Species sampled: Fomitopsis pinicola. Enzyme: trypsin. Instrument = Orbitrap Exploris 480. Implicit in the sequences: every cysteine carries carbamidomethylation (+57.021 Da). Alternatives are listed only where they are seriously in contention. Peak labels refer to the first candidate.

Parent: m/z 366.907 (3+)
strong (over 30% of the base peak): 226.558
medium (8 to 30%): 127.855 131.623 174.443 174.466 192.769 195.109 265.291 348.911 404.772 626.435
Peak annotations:
626.435 → y_5
Top candidate: LLM[+15.9949]VLRPLK
Match probability: 60%